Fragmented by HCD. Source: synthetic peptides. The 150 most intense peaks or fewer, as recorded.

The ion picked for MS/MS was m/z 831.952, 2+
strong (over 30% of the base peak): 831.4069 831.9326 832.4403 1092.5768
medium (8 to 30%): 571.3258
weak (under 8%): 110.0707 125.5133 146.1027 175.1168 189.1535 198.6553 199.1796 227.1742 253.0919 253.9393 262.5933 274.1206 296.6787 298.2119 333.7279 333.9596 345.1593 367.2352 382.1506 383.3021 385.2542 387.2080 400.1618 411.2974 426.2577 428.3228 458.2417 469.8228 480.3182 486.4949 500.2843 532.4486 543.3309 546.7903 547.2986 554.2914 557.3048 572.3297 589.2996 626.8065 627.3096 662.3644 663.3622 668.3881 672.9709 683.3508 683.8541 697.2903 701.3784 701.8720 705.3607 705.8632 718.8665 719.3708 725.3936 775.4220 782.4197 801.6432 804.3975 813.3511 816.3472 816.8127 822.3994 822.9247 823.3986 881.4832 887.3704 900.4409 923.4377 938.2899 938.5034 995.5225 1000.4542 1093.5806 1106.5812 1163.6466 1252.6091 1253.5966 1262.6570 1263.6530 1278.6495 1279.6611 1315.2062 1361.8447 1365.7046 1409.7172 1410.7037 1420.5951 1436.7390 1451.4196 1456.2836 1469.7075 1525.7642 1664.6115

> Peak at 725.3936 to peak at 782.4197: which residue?
The distance between the peaks is 57.0261, which fits the residue mass of glycine (G), 57.0215.

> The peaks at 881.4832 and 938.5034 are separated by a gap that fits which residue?
The gap amounts to 57.0202; the matching residue is glycine (G) at residue mass 57.0215.

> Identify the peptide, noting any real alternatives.
  LLALC(+57.02)PGGPGGLGDPLR - secure

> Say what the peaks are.
y1 175.12
a2 199.18
b2 227.17
internal LC(+57.02) 274.12
b3 298.21
internal ALC(+57.02) 345.16
a4 383.30
y3 385.25
b4 411.30
internal LALC(+57.02) 458.24
y4 500.28
a5 543.33
y12²⁺ 546.79
y5 557.30
b5 571.33
b5 iso1 572.33
y13²⁺ 626.81
y13²⁺ iso1 627.31
b6 668.39
y14²⁺ 683.35
y14²⁺ iso1 683.85
y15²⁺ 718.87
y15²⁺ iso1 719.37
b7 725.39
y16²⁺ 775.42
b8 782.42
y9 881.48
y10 938.50
y11 995.52
y12 1092.58
y12 iso1 1093.58
b12 1106.58
y13 1252.61
b14 1278.65
b14 iso1 1279.66
y14 1365.70
y15 1436.74

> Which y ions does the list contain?
y1, y3, y4, y5, y9, y10, y11, y12, y13, y14, y15 and y16.

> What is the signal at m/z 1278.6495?
The peak at m/z 1278.6495 is assigned to b14, which represents the first 14 residues (LLALCPGGPGGLGD), charge 1+.

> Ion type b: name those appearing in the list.
b2, b3, b4, b5, b6, b7, b8, b12 and b14.